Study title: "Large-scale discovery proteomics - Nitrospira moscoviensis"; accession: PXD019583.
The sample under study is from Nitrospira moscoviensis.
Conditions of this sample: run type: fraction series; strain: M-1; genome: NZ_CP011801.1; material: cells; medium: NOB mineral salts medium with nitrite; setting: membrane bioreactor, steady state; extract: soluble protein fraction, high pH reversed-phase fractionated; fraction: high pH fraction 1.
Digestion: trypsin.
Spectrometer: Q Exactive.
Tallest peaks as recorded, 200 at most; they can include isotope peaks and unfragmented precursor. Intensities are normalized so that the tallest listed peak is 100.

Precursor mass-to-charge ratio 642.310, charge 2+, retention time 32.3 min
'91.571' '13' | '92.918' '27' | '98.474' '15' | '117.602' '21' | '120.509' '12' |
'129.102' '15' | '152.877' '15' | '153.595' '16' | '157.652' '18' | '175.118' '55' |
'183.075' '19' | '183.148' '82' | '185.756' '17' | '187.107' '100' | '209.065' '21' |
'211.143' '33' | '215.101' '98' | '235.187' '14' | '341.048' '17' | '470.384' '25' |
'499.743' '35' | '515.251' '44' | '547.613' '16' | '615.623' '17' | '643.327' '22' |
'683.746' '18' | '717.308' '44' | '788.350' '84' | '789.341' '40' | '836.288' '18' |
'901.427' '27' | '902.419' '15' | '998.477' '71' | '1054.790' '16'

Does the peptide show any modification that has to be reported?
Nope.

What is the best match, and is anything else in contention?
1. DVAPLASDQPDR	99%

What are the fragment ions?
m/z 175.118: y_1
m/z 515.251: y_4
m/z 717.308: y_6
m/z 788.350: y_7
m/z 901.427: y_8
m/z 998.477: y_9
m/z 499.743: y_9++
m/z 215.101: b_2
m/z 187.107: a_2
m/z 183.148: int. PL-CO
m/z 211.143: int. PL

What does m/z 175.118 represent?
What appears at m/z 175.118 is y_1, namely the last residue (R), charge 1+.

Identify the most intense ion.
Peak at m/z 187.107, assigned a_2: the first 2 residues (DV), charge 1+, minus CO.

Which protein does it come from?
Putative Uncharacterized ABC-type transport system, permease component YbbP (NITMOv2_0267, A0A0K2G6V5), residues 414 to 425.

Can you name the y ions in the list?
y1, y4, y6, y7, y8 and y9.